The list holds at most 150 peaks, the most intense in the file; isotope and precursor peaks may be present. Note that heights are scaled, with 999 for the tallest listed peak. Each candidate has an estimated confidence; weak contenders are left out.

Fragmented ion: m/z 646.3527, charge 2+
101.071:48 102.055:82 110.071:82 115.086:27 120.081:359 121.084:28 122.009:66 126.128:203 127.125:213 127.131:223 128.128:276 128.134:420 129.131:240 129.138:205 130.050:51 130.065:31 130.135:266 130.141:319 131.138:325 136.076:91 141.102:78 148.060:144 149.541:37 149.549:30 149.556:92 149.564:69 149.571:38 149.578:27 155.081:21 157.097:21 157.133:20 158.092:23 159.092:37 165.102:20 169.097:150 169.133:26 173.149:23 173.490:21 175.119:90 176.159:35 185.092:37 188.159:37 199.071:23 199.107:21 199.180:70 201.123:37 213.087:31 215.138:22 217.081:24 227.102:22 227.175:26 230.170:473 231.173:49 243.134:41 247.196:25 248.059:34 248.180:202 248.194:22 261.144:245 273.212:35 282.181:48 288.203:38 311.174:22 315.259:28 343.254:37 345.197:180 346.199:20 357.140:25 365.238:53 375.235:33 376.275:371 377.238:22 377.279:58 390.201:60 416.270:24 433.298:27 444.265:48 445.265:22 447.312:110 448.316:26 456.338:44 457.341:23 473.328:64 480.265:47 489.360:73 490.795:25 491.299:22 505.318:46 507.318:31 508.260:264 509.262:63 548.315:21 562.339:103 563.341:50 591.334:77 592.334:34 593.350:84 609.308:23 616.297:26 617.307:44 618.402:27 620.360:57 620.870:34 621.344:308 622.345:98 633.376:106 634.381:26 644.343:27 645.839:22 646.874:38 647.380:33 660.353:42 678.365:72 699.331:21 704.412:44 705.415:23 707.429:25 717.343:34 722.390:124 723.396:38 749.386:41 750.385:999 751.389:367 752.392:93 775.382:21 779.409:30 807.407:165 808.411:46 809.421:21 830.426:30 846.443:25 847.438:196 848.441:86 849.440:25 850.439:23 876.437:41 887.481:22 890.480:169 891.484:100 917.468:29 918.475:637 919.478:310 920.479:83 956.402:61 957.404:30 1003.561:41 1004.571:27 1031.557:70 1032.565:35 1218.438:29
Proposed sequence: [+229.1629]-N[+0.9840]YLEPAILE
Assignment confidence: secure
Theoretical neutral mass: 1290.6910 Da; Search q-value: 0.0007; Taxon: Sus scrofa
Peak assignments: b(4)+ = 750.39 | b(6)+ = 918.48 | whole tag = 230.17 | reporter ion = 128.13 | b(4)+ M+1 = 751.39 | reporter ion = 131.14 | reporter ion = 130.14 | b(6)+ M+1 = 919.48 | b(3)+ = 621.34 | reporter ion = 128.13 | reporter ion = 130.14 | b(2)+ = 508.26 | y(2)+ = 261.14 | reporter ion = 129.13 | reporter ion = 127.13 | reporter ion = 127.13 | reporter ion = 129.14 | reporter ion = 126.13 | b(5)+ = 847.44 | b(1)+ = 345.20 | a(6)+ = 890.48 | y(1)+ = 148.06 | a(4)+ = 722.39 | a(6)+ M+1 = 891.48 | b(3)+ M+1 = 622.35 | b(4)+ M+2 = 752.39 | immonium Y = 136.08 | b(5)+ M+1 = 848.44 | a(3)+ = 593.35 | b(6)+ M+2 = 920.48 | immonium E = 102.06 | b(7)+ = 1031.56 | b(2)+ M+1 = 509.26 | y(1)-H2O+ = 130.05 | whole tag M+1 = 231.17 | internal PAI = 282.18 | a(2)+ = 480.27 | a(7)+ = 1003.56 | y(2)-H2O+ = 243.13 | a(4)+ M+1 = 723.40 | b(7)+ M+1 = 1032.57 | a(7)+ M+1 = 1004.57 | b(5)+ M+2 = 849.44 | b(5)+ M+3 = 850.44 | b(1)+ M+1 = 346.20

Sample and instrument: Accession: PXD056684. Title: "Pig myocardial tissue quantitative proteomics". Sample organism: Sus scrofa domesticus. Sample conditions: strain: Large White; material: myocardial tissue. Digestion of the proteins employed trypsin. Acquisition: HCD on Orbitrap Fusion.